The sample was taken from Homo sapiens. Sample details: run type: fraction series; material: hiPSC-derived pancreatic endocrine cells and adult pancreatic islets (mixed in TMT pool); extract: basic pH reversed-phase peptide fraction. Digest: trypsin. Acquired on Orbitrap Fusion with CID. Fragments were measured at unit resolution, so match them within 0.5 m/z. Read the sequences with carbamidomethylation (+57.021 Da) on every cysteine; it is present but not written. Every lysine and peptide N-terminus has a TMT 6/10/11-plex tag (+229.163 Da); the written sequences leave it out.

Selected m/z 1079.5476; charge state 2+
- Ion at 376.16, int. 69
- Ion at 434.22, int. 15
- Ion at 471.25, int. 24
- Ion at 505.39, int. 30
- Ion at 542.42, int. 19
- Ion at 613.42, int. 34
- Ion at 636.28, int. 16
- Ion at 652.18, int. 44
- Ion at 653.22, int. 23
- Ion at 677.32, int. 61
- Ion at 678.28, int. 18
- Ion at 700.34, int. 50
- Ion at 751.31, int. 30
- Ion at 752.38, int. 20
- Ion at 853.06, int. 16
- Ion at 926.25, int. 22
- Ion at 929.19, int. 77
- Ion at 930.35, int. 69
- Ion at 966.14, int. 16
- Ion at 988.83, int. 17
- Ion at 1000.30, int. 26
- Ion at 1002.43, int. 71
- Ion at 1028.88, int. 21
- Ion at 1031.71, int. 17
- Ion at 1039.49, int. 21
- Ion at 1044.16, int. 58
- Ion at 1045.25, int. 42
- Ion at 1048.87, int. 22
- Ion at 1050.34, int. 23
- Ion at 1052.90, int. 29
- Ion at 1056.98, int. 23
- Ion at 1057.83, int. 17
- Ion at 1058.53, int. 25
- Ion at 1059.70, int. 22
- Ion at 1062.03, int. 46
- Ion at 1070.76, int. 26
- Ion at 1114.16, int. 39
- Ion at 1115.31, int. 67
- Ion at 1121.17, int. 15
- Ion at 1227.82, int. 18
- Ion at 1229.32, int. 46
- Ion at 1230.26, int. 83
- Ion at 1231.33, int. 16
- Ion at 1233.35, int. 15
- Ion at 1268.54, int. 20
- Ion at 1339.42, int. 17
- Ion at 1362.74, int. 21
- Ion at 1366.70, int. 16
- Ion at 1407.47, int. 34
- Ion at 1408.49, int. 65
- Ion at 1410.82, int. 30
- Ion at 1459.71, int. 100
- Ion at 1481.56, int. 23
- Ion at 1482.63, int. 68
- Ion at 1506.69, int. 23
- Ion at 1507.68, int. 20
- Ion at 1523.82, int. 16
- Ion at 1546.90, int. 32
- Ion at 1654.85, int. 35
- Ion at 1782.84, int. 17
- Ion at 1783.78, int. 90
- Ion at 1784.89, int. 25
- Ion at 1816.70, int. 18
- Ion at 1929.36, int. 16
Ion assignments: y1 +K = 376.16; y4 +SVD = 677.32; y6 +HD = 929.19; y7 +D = 1044.16; y10 +TFD = 1407.47; y11 +V = 1506.69; b2 +GF = 434.22; b3 +A = 505.39; b4 +F = 652.18; b5 +V = 751.31; b8 +TFD = 1114.16; b9 +D = 1229.32; b10 +H = 1366.70; b11 +D = 1481.56; b14 +SVD = 1782.84; b4 M+1 = 653.22; y4 M+1 = 678.28; y7 M+1 = 1045.25; y11 M+1 = 1507.68
Possible identities:
* GFAFVTFDDHDSVDK, 99%
Modifications: only the fixed ones
Order taken from the database: G1-F2, T6-D8, S12-D14